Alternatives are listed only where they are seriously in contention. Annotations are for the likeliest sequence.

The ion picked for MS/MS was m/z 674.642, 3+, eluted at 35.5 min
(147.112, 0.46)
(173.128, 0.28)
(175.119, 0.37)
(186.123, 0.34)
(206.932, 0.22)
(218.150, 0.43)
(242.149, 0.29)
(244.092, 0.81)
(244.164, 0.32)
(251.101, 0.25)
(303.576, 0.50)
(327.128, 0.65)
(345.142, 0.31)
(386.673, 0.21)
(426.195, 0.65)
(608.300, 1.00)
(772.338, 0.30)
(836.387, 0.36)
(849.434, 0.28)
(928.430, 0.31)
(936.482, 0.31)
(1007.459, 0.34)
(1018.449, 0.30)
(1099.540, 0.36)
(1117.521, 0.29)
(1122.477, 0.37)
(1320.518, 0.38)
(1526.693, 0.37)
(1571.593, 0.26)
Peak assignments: 147.112 is y1; 218.150 is y2; 242.149 is internal IQ; 244.092 is b2; 327.128 is b3-H2O; 345.142 is b3; 426.195 is b4-H2O; 608.300 is y5; 836.387 is y7; 1007.459 is y9; 1122.477 is y10
Putative IDs:
1. DQTVIQNTDGNNNEAW[+3.9949]AK	tentative

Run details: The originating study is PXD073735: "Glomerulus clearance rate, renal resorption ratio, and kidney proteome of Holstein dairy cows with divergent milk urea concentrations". Organism of origin: Bos taurus. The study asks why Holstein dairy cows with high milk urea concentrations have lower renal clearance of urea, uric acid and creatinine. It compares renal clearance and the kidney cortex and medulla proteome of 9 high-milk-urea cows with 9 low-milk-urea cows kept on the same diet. Digestion was done with trypsin. Mass spectrometer: Q Exactive HF.